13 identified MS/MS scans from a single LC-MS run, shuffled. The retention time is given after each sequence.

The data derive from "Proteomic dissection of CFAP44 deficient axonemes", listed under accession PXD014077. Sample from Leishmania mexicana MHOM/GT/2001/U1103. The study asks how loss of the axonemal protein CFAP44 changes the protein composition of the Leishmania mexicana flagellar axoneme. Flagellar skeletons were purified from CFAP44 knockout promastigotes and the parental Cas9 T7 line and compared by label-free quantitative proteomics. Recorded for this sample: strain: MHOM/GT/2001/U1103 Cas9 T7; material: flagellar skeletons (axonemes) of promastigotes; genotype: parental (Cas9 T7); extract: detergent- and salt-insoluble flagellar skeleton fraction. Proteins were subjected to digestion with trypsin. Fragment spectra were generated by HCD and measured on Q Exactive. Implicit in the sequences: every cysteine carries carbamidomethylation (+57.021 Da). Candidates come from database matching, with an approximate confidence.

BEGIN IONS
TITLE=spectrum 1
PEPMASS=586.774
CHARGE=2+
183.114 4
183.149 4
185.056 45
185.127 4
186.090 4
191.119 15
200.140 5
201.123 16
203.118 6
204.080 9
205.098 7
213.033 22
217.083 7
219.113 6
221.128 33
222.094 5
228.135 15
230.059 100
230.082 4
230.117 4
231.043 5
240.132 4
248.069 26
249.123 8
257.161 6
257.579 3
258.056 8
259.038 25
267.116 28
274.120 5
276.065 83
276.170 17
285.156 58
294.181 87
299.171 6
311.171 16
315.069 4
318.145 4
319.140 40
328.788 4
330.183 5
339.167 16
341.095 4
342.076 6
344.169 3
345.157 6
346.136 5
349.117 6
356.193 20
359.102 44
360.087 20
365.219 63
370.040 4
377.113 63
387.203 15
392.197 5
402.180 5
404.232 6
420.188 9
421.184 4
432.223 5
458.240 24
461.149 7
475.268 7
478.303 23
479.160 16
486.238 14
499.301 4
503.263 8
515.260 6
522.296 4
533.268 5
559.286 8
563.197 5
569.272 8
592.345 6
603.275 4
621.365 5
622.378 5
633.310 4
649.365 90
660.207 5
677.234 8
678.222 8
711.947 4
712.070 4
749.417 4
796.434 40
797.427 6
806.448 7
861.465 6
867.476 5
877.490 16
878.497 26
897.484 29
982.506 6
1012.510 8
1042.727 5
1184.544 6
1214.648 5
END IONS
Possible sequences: {"CDTFGNLAFK": "99%"}
Fragment ions: 248.07 a2, 258.06 b2-H2O, 276.07 b2, 276.17 y2-H2O, 285.16 int GNL, 294.18 y2, 299.17 int NLA, 319.14 int FGN, 349.12 a3, 356.19 int GNLA, 359.10 b3-H2O, 365.22 y3, 377.11 b3, 420.19 int TFGN, 432.22 int FGNL, 478.30 y4, 563.20 b5-H2O, 592.35 y5, 649.37 y6, 677.23 b6-H2O, 678.22 b6-NH3, 796.43 y7, 897.48 y8, 1012.51 y9
Recorded at 50.6 min

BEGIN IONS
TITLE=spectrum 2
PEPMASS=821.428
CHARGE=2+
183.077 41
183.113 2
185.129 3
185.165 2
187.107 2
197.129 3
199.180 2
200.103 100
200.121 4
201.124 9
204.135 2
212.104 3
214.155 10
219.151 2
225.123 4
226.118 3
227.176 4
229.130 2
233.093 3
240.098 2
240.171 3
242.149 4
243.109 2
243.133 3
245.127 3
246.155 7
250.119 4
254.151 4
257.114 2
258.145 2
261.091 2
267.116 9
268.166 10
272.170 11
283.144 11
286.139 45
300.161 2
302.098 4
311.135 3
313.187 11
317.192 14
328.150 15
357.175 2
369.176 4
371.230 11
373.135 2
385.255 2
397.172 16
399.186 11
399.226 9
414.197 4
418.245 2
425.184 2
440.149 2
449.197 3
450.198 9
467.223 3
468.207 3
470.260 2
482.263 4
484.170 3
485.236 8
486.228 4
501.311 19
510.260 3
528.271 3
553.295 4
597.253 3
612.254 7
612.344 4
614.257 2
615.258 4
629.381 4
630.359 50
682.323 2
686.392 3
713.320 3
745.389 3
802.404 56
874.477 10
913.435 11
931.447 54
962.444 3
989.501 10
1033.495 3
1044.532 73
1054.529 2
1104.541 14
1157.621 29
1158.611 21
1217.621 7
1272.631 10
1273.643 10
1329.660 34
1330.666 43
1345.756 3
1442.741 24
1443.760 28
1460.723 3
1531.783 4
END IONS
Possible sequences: {"AQLGDILEGDEALAAR": "99%"}
Fragment ions: 183.08 b2-NH3, 185.13 int AL, 199.18 int IL-CO, 200.10 b2, 214.16 int QL-CO, 225.12 int LE-H2O, 227.18 int IL, 229.13 y2-NH3, 242.15 int QL, 243.13 int LE, 246.16 y2, 286.14 int LGD, 300.16 y3-NH3, 302.10 int EGD, 313.19 b3, 317.19 y3, 373.14 int GDEA, 399.23 int LGDI, 414.20 int QLGD, 467.22 b5-H2O, 468.21 b5-NH3, 485.24 b5, 501.31 y5, 612.34 y6-H2O, 630.36 y6, 745.39 y7, 802.40 y8, 913.44 y9-H2O, 931.45 y9, 1044.53 y10, 1157.62 y11, 1272.63 y12, 1273.64 y12 M+1, 1329.66 y13, 1330.67 y13 M+1, 1442.74 y14
Likely co-fragmented peptide: AVLGTMEDDADKIDDSTGPFIPR, 3+, precursor 821.73. Ions: 272.17 y2, 385.26 y3, 874.48 y8, 989.50 y9, 1217.62 y11, 1531.78 y14
Recorded at 58.8 min

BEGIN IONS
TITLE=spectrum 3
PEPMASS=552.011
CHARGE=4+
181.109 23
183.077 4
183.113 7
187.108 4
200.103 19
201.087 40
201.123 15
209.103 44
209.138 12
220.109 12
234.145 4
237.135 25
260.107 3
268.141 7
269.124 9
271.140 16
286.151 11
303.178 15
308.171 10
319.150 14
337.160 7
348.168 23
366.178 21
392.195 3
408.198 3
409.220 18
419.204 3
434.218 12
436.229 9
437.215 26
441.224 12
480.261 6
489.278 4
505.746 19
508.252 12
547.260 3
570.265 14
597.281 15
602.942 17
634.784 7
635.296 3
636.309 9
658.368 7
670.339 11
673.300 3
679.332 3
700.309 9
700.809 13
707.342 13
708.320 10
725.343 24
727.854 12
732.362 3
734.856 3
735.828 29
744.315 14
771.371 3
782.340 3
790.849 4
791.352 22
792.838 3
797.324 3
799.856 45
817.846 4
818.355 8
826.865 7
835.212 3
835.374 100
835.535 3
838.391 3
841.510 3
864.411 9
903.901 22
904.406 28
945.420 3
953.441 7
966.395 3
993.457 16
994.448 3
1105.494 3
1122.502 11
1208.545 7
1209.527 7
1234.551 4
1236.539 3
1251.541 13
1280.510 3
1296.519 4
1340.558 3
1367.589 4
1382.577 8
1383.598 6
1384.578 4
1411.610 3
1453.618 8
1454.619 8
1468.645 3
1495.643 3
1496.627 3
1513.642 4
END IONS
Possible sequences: {"VAEVHAQAMEEERQYMQR": "99%"}
Fragment ions: 183.08 int AE-H2O, 200.10 int AQ, 201.09 int AE, 209.10 y3-NH3(2+), 209.14 int VH-CO, 237.14 int VH, 260.11 int MQ, 271.14 int AQA, 286.15 y2-NH3, 303.18 y2, 308.17 int VHA, 337.16 int HAQ, 348.17 int EVH-H2O, 366.18 int EVH, 408.20 int HAQA, 434.22 y3, 436.23 int VHAQ, 437.22 int AEVH, 441.22 y6(2+), 505.75 y7(2+), 570.27 y8(2+), 597.28 y4, 602.94 y14(3+), 634.78 y9(2+), 700.31 y10(2+), 700.81 y10(2+) M+1, 708.32 y5-NH3, 725.34 y5, 735.83 y11(2+), 790.85 y12-H2O(2+), 791.35 y12-NH3(2+), 799.86 y12(2+), 826.87 y13-NH3(2+), 835.37 y13(2+), 864.41 y6-NH3, 903.90 y14(2+), 904.41 y14(2+) M+1, 953.44 y15(2+), 993.46 y7-NH3, 1122.50 y8-NH3, 1251.54 y9-NH3, 1382.58 y10-NH3, 1453.62 y11-NH3, 1454.62 y11-NH3 M+1
Recorded at 32.0 min

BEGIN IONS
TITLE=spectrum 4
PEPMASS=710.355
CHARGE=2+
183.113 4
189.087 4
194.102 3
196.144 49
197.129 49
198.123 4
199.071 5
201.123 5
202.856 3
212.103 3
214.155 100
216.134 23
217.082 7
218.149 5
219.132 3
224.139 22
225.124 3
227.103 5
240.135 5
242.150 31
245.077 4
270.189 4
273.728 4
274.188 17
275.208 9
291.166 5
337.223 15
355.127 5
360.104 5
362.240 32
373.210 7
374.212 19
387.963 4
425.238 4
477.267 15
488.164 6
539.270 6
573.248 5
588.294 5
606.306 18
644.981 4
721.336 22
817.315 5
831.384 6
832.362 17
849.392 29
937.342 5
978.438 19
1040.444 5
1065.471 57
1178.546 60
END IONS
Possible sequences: {"QILSEQDEDSKK": "99%"}
Fragment ions: 183.11 int LS-H2O, 189.09 int SE-CO, 198.12 int SK-H2O, 199.07 int SE-H2O, 201.12 int LS, 214.16 a2, 216.13 int SK, 217.08 int SE, 224.14 b2-H2O, 225.12 b2-NH3, 242.15 b2, 245.08 int DE, 275.21 y2, 337.22 b3-H2O, 360.10 int DED, 362.24 y3, 425.24 b4-NH3, 477.27 y4, 488.16 int QDED, 588.29 y5-H2O, 606.31 y5, 721.34 y6, 831.38 y7-H2O, 832.36 y7-NH3, 849.39 y7, 978.44 y8, 1040.44 b9-H2O, 1065.47 y9, 1178.55 y10
Recorded at 18.1 min

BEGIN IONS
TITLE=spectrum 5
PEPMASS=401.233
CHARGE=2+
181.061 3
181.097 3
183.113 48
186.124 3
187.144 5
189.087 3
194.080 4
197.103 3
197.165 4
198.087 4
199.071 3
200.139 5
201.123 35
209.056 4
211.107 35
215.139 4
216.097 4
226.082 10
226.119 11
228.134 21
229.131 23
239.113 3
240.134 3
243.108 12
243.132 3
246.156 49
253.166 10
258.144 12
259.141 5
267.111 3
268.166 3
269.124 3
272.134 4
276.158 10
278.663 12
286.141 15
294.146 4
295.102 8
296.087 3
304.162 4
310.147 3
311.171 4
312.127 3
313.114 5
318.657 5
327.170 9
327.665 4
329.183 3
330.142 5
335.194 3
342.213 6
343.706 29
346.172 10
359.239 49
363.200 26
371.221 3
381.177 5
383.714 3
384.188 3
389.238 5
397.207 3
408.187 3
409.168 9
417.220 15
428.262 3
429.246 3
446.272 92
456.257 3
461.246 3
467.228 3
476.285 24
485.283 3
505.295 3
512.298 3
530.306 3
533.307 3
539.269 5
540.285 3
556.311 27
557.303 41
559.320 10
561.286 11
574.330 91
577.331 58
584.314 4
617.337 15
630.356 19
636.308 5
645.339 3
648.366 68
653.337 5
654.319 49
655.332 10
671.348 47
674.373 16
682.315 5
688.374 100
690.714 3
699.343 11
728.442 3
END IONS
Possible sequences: {"LNQSLAR": "99%"}
Fragment ions: 183.11 int SL-H2O, 198.09 int QS-H2O, 200.14 a2, 201.12 int SL, 211.11 b2-NH3, 216.10 int QS, 228.13 b2, 229.13 y2-NH3, 243.11 int NQ, 246.16 y2, 278.66 y5-H2O(2+), 311.17 int QSL-H2O, 329.18 int QSL, 330.14 int NQS, 342.21 y3-NH3, 359.24 y3, 428.26 y4-H2O, 429.25 y4-NH3, 446.27 y4, 556.31 b5, 557.30 y5-NH3, 574.33 y5, 671.35 y6-NH3, 688.37 y6
Recorded at 18.6 min

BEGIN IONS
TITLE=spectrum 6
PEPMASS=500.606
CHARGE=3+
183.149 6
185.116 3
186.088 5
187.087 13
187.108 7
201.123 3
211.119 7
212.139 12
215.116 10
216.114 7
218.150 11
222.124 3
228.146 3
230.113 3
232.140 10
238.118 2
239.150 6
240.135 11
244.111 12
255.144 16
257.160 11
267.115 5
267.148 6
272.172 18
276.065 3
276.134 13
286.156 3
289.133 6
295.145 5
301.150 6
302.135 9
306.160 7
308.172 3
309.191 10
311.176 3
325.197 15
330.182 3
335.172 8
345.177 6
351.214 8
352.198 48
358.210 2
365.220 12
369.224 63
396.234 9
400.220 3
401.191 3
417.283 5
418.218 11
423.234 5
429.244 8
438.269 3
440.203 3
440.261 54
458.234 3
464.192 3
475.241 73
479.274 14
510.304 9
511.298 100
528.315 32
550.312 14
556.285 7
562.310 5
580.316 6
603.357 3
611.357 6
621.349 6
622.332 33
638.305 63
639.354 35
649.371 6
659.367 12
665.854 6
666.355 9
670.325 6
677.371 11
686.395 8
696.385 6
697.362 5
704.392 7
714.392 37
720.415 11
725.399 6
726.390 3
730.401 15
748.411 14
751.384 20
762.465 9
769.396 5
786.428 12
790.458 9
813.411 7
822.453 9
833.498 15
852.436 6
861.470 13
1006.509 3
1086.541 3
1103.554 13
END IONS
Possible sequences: {"KQTAVWFQAAPPR": "90%"}
Fragment ions: 185.12 y3(2+), 230.11 int QT, 239.15 b2-H2O, 240.14 b2-NH3, 255.14 y2-NH3, 257.16 b2, 272.17 y2, 276.13 int FQ, 286.16 int VW, 301.15 int QTA, 351.21 y3-H2O, 352.20 y3-NH3, 358.21 b3, 369.22 y3, 400.22 int QTAV, 423.23 y4-NH3, 429.24 b4, 440.26 y4, 510.30 b5-H2O, 511.30 y5, 528.32 b5, 622.33 y11(2+), 639.35 y6, 686.40 a6, 696.39 b6-H2O, 697.36 b6-NH3, 714.39 b6, 769.40 y7-NH3, 786.43 y7, 861.47 b7
Recorded at 43.3 min

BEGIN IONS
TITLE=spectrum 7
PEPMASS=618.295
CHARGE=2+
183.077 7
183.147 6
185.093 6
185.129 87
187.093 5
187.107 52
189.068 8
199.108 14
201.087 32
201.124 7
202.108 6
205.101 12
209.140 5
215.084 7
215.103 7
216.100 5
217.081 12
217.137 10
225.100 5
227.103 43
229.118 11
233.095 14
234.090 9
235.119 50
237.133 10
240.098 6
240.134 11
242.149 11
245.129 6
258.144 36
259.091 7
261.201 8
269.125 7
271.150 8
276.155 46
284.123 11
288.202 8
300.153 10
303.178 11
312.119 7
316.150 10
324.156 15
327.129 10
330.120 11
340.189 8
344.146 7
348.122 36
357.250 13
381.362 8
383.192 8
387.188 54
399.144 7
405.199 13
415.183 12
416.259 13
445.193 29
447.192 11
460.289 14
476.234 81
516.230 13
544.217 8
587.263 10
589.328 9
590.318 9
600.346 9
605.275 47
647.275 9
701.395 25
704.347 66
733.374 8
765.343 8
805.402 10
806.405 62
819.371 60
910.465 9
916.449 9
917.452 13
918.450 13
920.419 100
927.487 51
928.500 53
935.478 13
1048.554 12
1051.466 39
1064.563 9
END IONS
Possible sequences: {"ALMTDVEAEEK": "99%"}
Fragment ions: 185.13 b2, 258.14 y2-H2O, 276.16 y2, 300.15 int VEA, 316.15 int TDV, 344.15 int DVE, 348.12 int MTD, 387.19 y3-H2O, 405.20 y3, 415.18 int DVEA, 445.19 int TDVE, 447.19 int MTDV, 476.23 y4, 587.26 y5-H2O, 605.28 y5, 704.35 y6, 819.37 y7, 920.42 y8, 1051.47 y9
Recorded at 34.4 min

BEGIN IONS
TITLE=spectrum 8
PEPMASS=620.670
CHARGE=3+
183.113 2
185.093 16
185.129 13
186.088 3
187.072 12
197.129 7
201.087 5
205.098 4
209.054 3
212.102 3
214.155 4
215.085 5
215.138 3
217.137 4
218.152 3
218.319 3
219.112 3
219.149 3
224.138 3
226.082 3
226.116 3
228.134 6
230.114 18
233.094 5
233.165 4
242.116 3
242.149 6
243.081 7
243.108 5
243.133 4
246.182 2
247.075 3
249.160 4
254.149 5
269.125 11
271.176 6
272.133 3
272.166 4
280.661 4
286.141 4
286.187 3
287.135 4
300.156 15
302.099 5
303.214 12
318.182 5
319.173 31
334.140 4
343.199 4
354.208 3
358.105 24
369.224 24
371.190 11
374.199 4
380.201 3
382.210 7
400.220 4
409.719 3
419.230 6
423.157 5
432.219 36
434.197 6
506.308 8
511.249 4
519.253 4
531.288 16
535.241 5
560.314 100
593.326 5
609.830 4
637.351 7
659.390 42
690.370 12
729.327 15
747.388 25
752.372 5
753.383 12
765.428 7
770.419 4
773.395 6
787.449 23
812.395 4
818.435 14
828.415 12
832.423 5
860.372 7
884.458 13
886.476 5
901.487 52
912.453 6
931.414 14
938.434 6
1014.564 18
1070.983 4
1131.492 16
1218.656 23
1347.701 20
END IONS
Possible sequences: {"LGTQLEGFINQVGAERK": "99%"}
Fragment ions: 228.13 int VGA, 254.15 b3-H2O, 269.13 int GTQ-H2O, 272.17 b3, 280.66 y5(2+), 286.19 y2-NH3, 287.14 int GTQ, 300.16 int LEG, 303.21 y2, 318.18 int GFI, 334.14 int EGF, 343.20 int TQL, 371.19 int QLE, 382.21 b4-H2O, 400.22 b4, 560.31 y5, 609.83 y11(2+), 659.39 y6, 770.42 y7-NH3, 787.45 y7, 828.42 b8-H2O, 884.46 y8-NH3, 901.49 y8, 1014.56 y9, 1218.66 y11, 1347.70 y12
Recorded at 54.4 min

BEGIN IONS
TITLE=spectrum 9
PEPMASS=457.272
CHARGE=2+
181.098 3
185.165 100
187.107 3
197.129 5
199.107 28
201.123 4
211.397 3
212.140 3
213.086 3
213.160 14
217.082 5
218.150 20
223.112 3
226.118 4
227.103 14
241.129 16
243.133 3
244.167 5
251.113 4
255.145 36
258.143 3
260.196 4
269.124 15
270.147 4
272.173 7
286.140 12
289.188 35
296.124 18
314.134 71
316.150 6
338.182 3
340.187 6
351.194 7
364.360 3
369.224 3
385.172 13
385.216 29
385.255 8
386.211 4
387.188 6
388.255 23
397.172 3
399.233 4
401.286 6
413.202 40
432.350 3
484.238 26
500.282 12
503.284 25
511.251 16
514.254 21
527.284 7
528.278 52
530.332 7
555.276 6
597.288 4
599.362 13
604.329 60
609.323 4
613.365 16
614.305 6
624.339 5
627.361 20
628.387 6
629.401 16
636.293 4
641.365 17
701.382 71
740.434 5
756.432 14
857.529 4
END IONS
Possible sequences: {"VLPTDVAAK": "99%"}
Fragment ions: 185.17 a2, 201.12 y2-NH3, 213.16 b2, 218.15 y2, 286.14 int DVA, 289.19 y3, 296.12 int PTD-H2O, 314.13 int PTD, 316.15 int TDV, 351.19 y7(2+), 387.19 int TDVA, 388.26 y4, 413.20 int PTDV, 484.24 int PTDVA, 503.28 y5, 555.28 int PTDVAA, 604.33 y6, 701.38 y7
Recorded at 28.3 min

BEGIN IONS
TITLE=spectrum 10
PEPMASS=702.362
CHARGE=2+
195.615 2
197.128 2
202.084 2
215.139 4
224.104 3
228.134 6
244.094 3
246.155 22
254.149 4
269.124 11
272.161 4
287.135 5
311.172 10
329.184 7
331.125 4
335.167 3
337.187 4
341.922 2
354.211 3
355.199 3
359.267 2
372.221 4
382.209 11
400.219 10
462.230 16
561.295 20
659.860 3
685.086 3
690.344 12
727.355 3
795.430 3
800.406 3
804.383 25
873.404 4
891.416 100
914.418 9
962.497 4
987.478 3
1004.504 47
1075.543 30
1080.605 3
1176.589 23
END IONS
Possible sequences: {"GGITALSNEVSEAR": "99%"}
Fragment ions: 197.13 int IT-H2O, 202.08 int SN, 215.14 int IT, 228.13 b3, 244.09 int NE, 246.16 y2, 254.15 int GIT-H2O, 272.16 int GIT, 311.17 b4-H2O, 329.18 b4, 331.13 int SNE, 382.21 b5-H2O, 400.22 b5, 462.23 y4, 561.30 y5, 690.34 y6, 804.38 y7, 873.40 y8-H2O, 891.42 y8, 987.48 y9-NH3, 1004.50 y9, 1075.54 y10, 1176.59 y11
Recorded at 42.1 min

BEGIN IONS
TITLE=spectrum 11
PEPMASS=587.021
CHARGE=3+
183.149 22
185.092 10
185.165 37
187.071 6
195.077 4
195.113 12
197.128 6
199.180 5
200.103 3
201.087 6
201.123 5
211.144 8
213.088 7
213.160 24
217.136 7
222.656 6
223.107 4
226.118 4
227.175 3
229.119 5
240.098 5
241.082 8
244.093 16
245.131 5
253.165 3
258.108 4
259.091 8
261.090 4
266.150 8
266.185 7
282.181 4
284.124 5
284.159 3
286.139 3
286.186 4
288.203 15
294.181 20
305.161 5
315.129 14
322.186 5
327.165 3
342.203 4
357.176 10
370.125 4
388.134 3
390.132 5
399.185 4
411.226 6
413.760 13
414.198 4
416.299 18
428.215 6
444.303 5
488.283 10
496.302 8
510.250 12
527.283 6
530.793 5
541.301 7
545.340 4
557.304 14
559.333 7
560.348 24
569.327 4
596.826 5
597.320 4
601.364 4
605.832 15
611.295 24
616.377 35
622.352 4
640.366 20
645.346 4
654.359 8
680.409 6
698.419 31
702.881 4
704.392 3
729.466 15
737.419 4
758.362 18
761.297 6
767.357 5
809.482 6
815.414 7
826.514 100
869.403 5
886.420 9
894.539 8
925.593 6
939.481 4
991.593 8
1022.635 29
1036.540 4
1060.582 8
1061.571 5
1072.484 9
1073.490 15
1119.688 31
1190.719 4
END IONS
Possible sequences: {"VLLDQAPPVPIAEIRK": "99%"}
Fragment ions: 185.17 a2, 213.16 b2, 266.15 int APP, 282.18 int PIA, 286.19 y2-NH3, 294.18 int PPV, 315.13 int DQA, 342.20 int LLD, 357.18 int LDQ, 411.23 int PIAE, 413.76 y7(2+), 416.30 y3, 428.22 int LDQA, 545.34 y4, 560.35 y10(2+), 569.33 b5, 616.38 y5, 622.35 b6-H2O, 640.37 b6, 680.41 int PIAEIR, 729.47 y6, 737.42 b7, 809.48 y7-NH3, 826.51 y7, 1022.64 y9, 1119.69 y10, 1190.72 y11
Likely co-fragmented peptide: VGEQFTGMFR, 2+, precursor 586.28. Ions: 286.14 b3, 322.19 y2, 414.20 b4, 510.25 y4, 611.30 y5, 758.36 y6, 886.42 y7, 1072.48 y9
Recorded at 55.5 min

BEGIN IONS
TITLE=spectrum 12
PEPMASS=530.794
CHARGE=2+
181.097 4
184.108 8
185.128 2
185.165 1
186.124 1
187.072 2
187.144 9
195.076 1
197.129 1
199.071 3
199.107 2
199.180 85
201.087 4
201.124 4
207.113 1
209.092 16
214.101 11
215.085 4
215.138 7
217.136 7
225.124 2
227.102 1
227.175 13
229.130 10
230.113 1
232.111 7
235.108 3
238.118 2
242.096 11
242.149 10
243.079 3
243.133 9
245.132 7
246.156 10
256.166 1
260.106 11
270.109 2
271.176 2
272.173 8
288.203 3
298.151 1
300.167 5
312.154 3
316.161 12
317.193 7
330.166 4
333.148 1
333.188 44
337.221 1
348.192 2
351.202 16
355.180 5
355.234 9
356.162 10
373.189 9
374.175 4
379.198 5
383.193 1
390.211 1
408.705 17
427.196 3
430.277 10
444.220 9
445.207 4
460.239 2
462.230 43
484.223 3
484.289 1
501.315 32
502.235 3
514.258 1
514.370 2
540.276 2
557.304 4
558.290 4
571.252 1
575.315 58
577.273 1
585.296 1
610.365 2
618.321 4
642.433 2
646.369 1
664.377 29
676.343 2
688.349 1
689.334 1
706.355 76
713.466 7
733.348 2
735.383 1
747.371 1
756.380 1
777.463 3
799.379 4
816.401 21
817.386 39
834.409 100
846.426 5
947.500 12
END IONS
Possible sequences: {"LIQMLESAR": "99%"}
Fragment ions: 199.18 a2, 215.14 int LE-CO, 217.14 int ML-CO, 225.12 int LE-H2O, 227.18 b2, 229.13 y2-NH3, 232.11 int QM-CO, 242.15 int IQ, 243.13 int LE, 245.13 int ML, 246.16 y2, 260.11 int QM, 312.15 int LES-H2O, 316.16 y3-NH3, 330.17 int LES, 333.19 y3, 337.22 b3-H2O, 355.23 b3, 356.16 int MLE-H2O, 373.19 int IQM, 374.18 int MLE, 408.71 y7-H2O(2+), 444.22 y4-H2O, 445.21 y4-NH3, 462.23 y4, 502.24 int QMLE, 557.30 y5-H2O, 558.29 y5-NH3, 575.32 y5, 688.35 y6-H2O, 689.33 y6-NH3, 706.36 y6, 816.40 y7-H2O, 817.39 y7-NH3, 834.41 y7, 947.50 y8
Recorded at 44.2 min

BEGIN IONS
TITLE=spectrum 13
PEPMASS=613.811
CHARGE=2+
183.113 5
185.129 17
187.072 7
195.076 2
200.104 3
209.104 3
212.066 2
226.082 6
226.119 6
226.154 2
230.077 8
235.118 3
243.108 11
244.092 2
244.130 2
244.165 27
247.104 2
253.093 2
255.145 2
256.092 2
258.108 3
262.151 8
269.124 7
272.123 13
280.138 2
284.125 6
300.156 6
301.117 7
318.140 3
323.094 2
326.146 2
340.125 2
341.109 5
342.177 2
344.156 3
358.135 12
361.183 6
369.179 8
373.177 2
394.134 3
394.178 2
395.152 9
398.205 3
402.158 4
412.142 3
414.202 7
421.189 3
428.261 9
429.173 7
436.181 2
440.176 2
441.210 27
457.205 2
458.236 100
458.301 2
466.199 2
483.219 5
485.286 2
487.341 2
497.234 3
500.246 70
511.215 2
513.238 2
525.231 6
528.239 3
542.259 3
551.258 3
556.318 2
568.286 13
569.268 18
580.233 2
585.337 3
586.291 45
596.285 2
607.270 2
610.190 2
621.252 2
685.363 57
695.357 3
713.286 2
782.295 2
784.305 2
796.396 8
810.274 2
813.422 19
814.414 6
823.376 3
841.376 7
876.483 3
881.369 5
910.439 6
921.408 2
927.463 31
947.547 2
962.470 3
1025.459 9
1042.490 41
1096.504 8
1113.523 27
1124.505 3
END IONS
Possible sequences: {"IADNQVQPGER": "99%"}
Fragment ions: 185.13 b2, 187.07 int AD, 226.12 int QP, 230.08 int DN, 243.11 int NQ, 284.13 int PGE, 300.16 b3, 301.12 int ADN, 342.18 int NQV, 344.16 y3-NH3, 358.14 int DNQ, 361.18 y3, 398.21 y7-H2O(2+), 414.20 b4, 429.17 int ADNQ, 441.21 y4-NH3, 457.21 int DNQV, 458.24 y4, 513.24 y9-NH3(2+), 525.23 b5-NH3, 542.26 b5, 568.29 y5-H2O, 569.27 y5-NH3, 586.29 y5, 685.36 y6, 796.40 y7-NH3, 813.42 y7, 910.44 y8-NH3, 927.46 y8, 1025.46 y9-NH3, 1042.49 y9, 1096.50 y10-NH3, 1113.52 y10
Recorded at 18.4 min